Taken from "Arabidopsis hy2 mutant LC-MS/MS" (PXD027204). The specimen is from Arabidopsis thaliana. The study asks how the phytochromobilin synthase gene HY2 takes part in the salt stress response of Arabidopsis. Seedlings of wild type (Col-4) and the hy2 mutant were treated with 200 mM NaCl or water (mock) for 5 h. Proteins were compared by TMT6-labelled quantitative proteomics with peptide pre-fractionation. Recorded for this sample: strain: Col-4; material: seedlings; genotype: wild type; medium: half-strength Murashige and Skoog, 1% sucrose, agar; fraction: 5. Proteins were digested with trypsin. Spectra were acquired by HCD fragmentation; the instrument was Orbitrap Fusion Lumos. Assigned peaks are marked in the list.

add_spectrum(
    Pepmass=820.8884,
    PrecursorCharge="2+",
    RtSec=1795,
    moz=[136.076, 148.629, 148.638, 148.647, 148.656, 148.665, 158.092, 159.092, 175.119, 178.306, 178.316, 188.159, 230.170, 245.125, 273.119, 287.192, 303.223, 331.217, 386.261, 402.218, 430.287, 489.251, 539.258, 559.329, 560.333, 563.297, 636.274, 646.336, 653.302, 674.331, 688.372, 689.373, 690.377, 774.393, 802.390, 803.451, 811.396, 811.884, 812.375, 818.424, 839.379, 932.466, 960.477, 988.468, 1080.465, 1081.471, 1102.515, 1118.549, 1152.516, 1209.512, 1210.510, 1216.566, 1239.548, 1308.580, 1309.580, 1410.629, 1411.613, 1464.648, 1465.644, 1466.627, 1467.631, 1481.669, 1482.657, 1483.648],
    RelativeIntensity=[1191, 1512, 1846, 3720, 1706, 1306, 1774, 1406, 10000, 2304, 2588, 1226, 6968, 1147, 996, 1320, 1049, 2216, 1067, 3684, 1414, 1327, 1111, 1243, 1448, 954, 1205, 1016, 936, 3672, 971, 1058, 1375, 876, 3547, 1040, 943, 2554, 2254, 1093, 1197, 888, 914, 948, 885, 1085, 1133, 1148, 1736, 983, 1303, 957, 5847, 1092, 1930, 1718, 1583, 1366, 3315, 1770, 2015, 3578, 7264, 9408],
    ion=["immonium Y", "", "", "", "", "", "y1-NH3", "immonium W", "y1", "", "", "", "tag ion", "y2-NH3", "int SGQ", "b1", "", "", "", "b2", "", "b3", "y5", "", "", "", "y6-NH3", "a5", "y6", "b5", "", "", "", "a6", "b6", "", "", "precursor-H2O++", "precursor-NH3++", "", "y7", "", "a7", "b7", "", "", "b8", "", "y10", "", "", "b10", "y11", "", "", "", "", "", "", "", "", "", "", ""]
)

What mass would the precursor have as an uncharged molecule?
1639.762 Da. Working: subtract the proton mass 1.00728 from the m/z, then multiply by 2.

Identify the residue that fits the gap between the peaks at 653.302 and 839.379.
Here the gap is 186.077, a match for tryptophan (W) with its residue mass of 186.079.

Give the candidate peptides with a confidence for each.
#1 [TMT6plex]-GDSGQQWNGGYSR (prob. 99%)

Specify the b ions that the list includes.
b1, b2, b3, b5, b6, b7, b8 and b10.

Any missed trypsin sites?
No missed cleavages.

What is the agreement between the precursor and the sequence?
Since the calculated m/z is 820.8844, the error works out to +4.9 ppm.

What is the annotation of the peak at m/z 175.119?
Identity of m/z 175.119: y1 - the last residue (R), charge 1+.